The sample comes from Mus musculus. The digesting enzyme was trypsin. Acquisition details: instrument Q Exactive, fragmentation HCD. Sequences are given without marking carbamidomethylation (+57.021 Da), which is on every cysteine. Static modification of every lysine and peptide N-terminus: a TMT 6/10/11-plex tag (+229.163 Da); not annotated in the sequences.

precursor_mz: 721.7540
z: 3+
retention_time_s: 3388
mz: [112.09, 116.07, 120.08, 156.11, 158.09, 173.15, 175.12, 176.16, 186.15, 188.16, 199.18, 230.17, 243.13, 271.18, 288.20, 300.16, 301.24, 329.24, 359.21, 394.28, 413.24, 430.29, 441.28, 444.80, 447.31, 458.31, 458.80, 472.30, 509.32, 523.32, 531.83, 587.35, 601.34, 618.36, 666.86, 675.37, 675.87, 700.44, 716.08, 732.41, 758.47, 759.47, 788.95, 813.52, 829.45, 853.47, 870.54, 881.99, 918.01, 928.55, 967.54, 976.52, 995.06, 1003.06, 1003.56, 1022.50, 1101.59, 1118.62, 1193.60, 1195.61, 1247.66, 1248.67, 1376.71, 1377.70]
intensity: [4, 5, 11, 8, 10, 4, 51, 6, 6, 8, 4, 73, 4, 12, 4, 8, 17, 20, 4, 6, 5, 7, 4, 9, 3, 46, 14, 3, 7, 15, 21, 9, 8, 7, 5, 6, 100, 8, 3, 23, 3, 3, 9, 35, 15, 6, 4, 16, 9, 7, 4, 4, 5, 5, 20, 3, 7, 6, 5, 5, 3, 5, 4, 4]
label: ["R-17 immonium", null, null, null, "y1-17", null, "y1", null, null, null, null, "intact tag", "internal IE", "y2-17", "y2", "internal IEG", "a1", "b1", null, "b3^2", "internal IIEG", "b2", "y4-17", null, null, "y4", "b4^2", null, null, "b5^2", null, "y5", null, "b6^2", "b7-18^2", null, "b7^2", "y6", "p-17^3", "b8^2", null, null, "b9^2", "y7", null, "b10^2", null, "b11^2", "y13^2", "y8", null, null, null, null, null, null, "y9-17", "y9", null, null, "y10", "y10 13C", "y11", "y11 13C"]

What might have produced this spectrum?
VTKEEW(kyn)DIIEGLIR
Assignment confidence: highly likely

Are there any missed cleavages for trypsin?
1, C-terminal to K3.

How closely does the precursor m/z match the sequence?
theoretical_mz=721.7524; error=+2.3 ppm.

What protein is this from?
2,4-dienoyl-CoA reductase [(3E)-enoyl-CoA-producing], mitochondrial (Decr1, Q9CQ62), residues 317 to 330.

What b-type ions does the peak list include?
b1, b2, b3, b4, b5, b6, b7, b8, b9, b10 and b11.